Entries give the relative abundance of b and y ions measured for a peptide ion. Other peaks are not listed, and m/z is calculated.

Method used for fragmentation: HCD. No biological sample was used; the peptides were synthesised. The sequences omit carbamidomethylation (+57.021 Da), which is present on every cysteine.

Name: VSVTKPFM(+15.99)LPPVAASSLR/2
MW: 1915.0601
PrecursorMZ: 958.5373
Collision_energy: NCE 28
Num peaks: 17
175.12 9 y1
187.11 5 b2
286.18 7 b3
387.22 34 b4
510.28 14 b9++
515.32 10 b5
604.34 6 y6
701.38 13 y13++
765.43 23 y14++
800.46 8 y8
815.95 12 y15++
865.49 9 y16++
897.52 81 y9
909.00 6 y17++
1010.60 14 y10
1019.56 11 b9
1401.76 100 y13

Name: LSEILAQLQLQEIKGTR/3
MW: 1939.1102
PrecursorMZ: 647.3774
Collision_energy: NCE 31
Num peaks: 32
175.12 10 y1
201.12 39 b2
231.15 1 y4++
276.17 4 y2
287.69 1 y5++
330.17 100 b3
333.19 46 y3
443.25 39 b4
461.28 30 y4
472.78 11 y8++
536.81 18 y9++
556.33 5 b5
574.37 21 y5
593.35 45 y10++
627.37 2 b6
657.38 34 y11++
692.90 97 y12++
703.41 24 y6
749.44 77 y13++
755.43 3 b7
805.98 22 y14++
831.47 40 y7
870.50 13 y15++
883.51 1 b16++
914.02 15 y16++
944.55 40 y8
996.57 1 b9
1072.61 38 y9
1185.69 26 y10
1313.75 9 y11
1384.79 9 y12
1497.87 2 y13

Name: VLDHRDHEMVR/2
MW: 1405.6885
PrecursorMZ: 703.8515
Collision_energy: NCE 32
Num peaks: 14
175.12 13 y1
405.23 5 y3
540.26 100 y8++
567.26 5 b9++
597.78 3 y9++
616.80 2 b10++
621.35 2 b5
671.33 18 y5
736.37 11 b6
786.36 4 y6
873.43 2 b7
1002.48 3 b8
1133.52 2 b9
1232.58 4 b10

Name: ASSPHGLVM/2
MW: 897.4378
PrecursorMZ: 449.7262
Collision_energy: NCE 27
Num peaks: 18
150.06 100 y1
159.08 18 b2
246.11 1 b3
249.13 17 y2
327.18 1 y6++
343.16 1 b4
370.69 2 y7++
375.20 3 b8++
414.21 3 y8++
419.23 1 y4
480.22 5 b5
537.24 8 b6
556.29 15 y5
650.33 51 b7
653.34 14 y6
740.38 23 y7
749.39 56 b8
827.41 11 y8

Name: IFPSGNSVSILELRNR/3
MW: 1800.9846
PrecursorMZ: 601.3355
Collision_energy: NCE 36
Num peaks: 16
175.12 10 y1
261.16 8 b2
279.68 4 y4++
289.16 2 y2
400.74 1 y6++
500.80 7 y8++
550.33 4 y9++
558.35 5 y4
593.85 10 y10++
650.87 6 y11++
679.38 33 y12++
722.90 90 y13++
771.42 100 y14++
800.47 2 y6
844.96 2 y15++
1000.59 4 y8

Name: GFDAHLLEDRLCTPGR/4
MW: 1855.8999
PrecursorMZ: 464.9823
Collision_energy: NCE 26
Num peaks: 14
175.12 1 y1
205.10 5 b2
320.12 1 b3
329.19 3 y3
430.23 4 y7++
487.75 8 y8++
489.59 29 y12+++
513.27 12 y13+++
551.61 100 y14+++
552.27 48 y9++
600.63 3 y15+++
608.81 29 y10++
665.35 33 y11++
733.88 3 y12++

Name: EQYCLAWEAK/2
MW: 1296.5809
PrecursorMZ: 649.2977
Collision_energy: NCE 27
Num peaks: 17
147.11 12 y1
218.15 37 y2
258.11 39 b2
347.19 32 y3
421.17 7 b3
439.22 9 y7++
520.75 26 y8++
533.27 63 y4
581.20 2 b4
584.78 2 y9++
604.31 100 y5
694.29 3 b5
717.39 74 y6
765.32 3 b6
877.42 78 y7
951.40 1 b7
1040.49 99 y8

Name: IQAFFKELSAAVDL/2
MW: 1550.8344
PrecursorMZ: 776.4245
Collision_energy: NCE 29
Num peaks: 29
132.10 14 y1
242.15 100 b2
247.13 79 y2
313.19 51 b3
346.20 19 y3
417.23 5 y4
460.26 18 b4
488.27 3 y5
489.28 3 b8++
532.79 7 b9++
568.31 29 b10++
575.30 4 y6
603.83 30 b11++
607.32 18 b5
653.36 3 b12++
688.39 3 y7
710.88 8 b13++
735.42 6 b6
864.46 13 b7
945.53 8 y9
977.55 20 b8
1064.58 29 b9
1092.59 10 y10
1135.61 22 b10
1206.65 62 b11
1239.66 8 y11
1305.72 13 b12
1310.70 26 y12
1420.75 8 b13

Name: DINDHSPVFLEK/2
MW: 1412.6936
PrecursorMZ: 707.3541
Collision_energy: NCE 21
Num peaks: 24
147.11 28 y1
229.12 16 b2
276.16 28 y2
343.16 10 b3
389.24 20 y3
458.19 16 b4
478.76 22 y8++
513.24 11 b9++
536.31 21 y4
569.78 10 b10++
593.30 100 y10++
595.25 38 b5
634.30 9 b11++
649.84 80 y11++
682.28 42 b6
732.43 34 y6
819.46 55 y7
878.40 26 b8
956.52 33 y8
1025.47 32 b9
1071.55 14 y9
1138.55 36 b10
1185.59 13 y10
1267.60 36 b11